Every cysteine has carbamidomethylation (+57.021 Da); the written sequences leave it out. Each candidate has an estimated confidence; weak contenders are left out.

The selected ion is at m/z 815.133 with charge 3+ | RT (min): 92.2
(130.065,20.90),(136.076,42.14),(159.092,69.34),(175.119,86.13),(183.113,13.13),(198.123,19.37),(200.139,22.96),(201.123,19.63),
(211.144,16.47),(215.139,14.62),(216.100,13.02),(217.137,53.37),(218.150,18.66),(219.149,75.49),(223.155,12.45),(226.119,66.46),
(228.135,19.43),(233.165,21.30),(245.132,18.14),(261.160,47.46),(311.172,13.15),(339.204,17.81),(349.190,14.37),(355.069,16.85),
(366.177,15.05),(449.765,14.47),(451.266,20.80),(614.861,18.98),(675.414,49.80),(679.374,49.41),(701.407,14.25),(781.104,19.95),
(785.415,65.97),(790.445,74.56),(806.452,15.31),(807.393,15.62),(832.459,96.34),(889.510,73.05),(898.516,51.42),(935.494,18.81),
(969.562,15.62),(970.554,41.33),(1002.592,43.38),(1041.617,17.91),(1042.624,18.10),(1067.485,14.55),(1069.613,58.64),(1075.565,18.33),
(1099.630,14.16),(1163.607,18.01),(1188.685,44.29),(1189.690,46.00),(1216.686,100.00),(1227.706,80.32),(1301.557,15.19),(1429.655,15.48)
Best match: VFANLRPATVFPQLVDASTLKR (0.90)
Chemical formula: C112H183N31O30 | Calculated monoisotopic mass: 2442.3747 Da | Bonds covered: 9 of 21 | Protein: 3-isopropylmalate dehydrogenase (KK1_003019, A0A151SPV9) | Protein's organism: Cajanus cajan
Fragment matches:
(130.065,20.90) [n/a],(136.076,42.14) [n/a],(159.092,69.34) [n/a],(175.119,86.13) [y1],(183.113,13.13) [internal TV-18],(198.123,19.37) [internal PQ-28],(200.139,22.96) [y3-17^2],(201.123,19.63) [internal TV],
(211.144,16.47) [n/a],(215.139,14.62) [internal TL],(216.100,13.02) [n/a],(217.137,53.37) [n/a],(218.150,18.66) [n/a],(219.149,75.49) [a2],(223.155,12.45) [n/a],(226.119,66.46) [internal PQ],
(228.135,19.43) [internal NL],(233.165,21.30) [n/a],(245.132,18.14) [n/a],(261.160,47.46) [n/a],(311.172,13.15) [n/a],(339.204,17.81) [internal PQL],(349.190,14.37) [n/a],(355.069,16.85) [n/a],
(366.177,15.05) [n/a],(449.765,14.47) [n/a],(451.266,20.80) [n/a],(614.861,18.98) [n/a],(675.414,49.80) [y6],(679.374,49.41) [y12-17^2],(701.407,14.25) [b6],(781.104,19.95) [n/a],
(785.415,65.97) [n/a],(790.445,74.56) [y7],(806.452,15.31) [n/a],(807.393,15.62) [n/a],(832.459,96.34) [n/a],(889.510,73.05) [y8],(898.516,51.42) [n/a],(935.494,18.81) [n/a],
(969.562,15.62) [n/a],(970.554,41.33) [b9],(1002.592,43.38) [y9],(1041.617,17.91) [a10],(1042.624,18.10) [a10 13C],(1067.485,14.55) [n/a],(1069.613,58.64) [b10],(1075.565,18.33) [n/a],
(1099.630,14.16) [n/a],(1163.607,18.01) [n/a],(1188.685,44.29) [a11],(1189.690,46.00) [a11 13C],(1216.686,100.00) [b11],(1227.706,80.32) [y11],(1301.557,15.19) [n/a],(1429.655,15.48) [n/a]

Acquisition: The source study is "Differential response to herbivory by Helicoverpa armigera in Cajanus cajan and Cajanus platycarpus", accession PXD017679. In terms of species, the sample is from Cajanus cajan. Leaf protein extraction, FASP digestion with trypsin, C18 stage-tip cleanup, LC-MS/MS on Q Exactive HF. Recorded for this sample: material: leaf. Peptides were generated by digestion with trypsin. Acquisition was done on Q Exactive HF.